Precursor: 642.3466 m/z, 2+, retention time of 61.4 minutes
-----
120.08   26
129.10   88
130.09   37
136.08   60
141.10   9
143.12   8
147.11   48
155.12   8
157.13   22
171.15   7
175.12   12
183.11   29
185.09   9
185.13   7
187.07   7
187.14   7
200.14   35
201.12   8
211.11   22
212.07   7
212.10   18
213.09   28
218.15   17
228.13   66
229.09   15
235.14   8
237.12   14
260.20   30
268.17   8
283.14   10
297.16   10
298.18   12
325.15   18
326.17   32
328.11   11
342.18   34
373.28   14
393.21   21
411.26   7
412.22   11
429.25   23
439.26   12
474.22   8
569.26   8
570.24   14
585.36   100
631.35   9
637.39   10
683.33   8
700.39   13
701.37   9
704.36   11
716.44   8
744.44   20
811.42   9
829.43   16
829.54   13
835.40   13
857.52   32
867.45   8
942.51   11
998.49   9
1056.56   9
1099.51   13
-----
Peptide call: LNNIEDPDIIK
Reliability: firm
Other contenders: none
Modified residues: none
Precursor mass error: +1.4 ppm
Matched intensity: 49%
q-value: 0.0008
Order taken from the database: L1-N2, P7-D8
What each peak is: y1 = 147.11, y2 = 260.20, y3 = 373.28, y5 = 585.36, y6 = 700.39, y7 = 829.43, y8 = 942.51, y9 = 1056.56, b2 = 228.13, b3 = 342.18, y1-18 = 129.10, y1-17 = 130.09, y7-18 = 811.42, b2-17 = 211.11, b3-17 = 325.15, a2 = 200.14, internal-PDI = 326.17, internal-DPD = 328.11, internal-PDII = 439.26

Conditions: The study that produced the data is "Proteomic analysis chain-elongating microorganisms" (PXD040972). Conditions of this sample: organism: Clostridium kluyveri-dominated enrichment culture; material: cell pellet; medium: mineral medium. The digesting enzyme was trypsin. Acquired on Q Exactive with HCD.